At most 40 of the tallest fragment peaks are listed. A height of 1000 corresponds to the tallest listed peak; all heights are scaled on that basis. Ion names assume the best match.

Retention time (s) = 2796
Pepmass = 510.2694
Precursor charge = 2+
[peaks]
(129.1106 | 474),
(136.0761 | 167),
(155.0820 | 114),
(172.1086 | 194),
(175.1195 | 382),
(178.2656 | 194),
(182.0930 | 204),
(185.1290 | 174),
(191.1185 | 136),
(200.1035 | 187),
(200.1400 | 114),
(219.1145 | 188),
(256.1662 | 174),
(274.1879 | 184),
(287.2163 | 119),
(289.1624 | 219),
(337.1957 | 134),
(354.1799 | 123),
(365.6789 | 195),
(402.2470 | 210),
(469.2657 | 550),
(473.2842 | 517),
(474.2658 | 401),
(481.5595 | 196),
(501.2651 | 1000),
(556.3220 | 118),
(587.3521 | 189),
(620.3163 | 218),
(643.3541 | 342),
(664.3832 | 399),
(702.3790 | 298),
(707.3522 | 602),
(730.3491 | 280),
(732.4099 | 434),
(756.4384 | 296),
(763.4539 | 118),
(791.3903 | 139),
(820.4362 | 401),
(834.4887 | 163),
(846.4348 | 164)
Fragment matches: {"172.11": "a2", "175.12": "y1", "182.09": "b2-H2O", "200.10": "b2", "289.16": "y2", "354.18": "y6 2+", "402.25": "y3", "473.28": "y4", "501.27": "precursor-H2O 2+", "556.32": "y5-CH4SO", "620.32": "y5", "643.35": "y6-CH4SO", "707.35": "y6", "756.44": "y7-CH4SO", "820.44": "y7"}
Match: QALSM[Oxidation]AINR
Confidence: very high
Modifications: oxidation on M5 | Calculated monoisotopic mass: 1018.5230 Da | Share of listed intensity explained: 47% | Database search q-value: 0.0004 | Organism: Rhizobium etli | Order not shown by the fragments: Q1-A2

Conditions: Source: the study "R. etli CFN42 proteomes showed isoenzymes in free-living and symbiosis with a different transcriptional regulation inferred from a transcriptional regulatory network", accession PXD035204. The sample was taken from Rhizobium etli CFN 42. The sample: strain: CFN42; material: free-living cells; setting: free-living culture; time: 6 h growth; medium: minimal medium with ammonium chloride and succinate. Protein digestion was performed with trypsin. The peptide ions were fragmented by HCD; the mass spectrometer was LTQ.